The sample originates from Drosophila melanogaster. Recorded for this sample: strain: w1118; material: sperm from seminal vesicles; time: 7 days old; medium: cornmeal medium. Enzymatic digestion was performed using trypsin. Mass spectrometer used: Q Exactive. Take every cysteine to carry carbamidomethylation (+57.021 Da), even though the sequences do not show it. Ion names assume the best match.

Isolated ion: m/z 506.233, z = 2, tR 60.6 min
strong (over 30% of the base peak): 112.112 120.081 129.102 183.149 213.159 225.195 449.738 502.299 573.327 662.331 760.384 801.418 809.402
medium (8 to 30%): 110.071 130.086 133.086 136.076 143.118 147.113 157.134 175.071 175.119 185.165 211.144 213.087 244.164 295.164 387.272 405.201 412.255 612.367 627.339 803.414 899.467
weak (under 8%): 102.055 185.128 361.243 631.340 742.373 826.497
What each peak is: 120.081 is imm(F); 175.071 is a2; 175.119 is y1; 387.272 is y3; 405.201 is y6^2; 502.299 is y4; 662.331 is y5; 809.402 is y6
Best match: DSFCDLVR
ID confidence: high
Chemical formula: C42H66N12O15S
Matched intensity: 26%
Bonds covered: 5 of 7
Source protein: IP09335p (Dmel\CG12637, Q9W2S6)
Location: 68-75
Organism: Drosophila melanogaster
Observed mass: 1010.451 Da